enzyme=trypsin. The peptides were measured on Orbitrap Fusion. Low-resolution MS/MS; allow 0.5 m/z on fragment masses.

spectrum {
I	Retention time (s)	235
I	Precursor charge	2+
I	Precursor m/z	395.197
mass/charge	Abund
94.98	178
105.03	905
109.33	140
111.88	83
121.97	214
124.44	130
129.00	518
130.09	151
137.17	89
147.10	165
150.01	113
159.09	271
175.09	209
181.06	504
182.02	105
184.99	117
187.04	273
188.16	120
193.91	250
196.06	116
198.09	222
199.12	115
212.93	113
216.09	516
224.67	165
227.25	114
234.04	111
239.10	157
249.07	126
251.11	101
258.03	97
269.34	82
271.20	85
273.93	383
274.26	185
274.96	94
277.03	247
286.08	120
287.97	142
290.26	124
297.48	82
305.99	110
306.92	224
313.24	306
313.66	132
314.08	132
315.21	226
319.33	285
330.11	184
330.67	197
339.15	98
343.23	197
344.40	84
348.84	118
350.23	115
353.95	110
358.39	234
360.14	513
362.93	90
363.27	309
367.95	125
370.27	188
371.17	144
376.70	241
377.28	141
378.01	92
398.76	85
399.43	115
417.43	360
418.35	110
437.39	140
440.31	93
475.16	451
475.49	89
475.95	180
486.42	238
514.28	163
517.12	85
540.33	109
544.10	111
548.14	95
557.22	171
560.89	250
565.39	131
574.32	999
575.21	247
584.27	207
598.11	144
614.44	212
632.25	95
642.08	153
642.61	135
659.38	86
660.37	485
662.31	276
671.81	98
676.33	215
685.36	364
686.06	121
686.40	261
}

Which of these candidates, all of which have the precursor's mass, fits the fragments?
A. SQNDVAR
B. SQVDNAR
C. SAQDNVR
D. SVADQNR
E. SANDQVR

Best fit: B
Looking at matched b and y ions, we get 6 for A, 8 for B, 3 for C, 4 for D and 4 for E.

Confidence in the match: 0.99
Peak annotations:
175.09: y1
360.14: y3
475.16: y4
574.32: y5
216.09: b2
315.21: b3
544.10: b5
198.09: b2-18
575.21: y5 M+1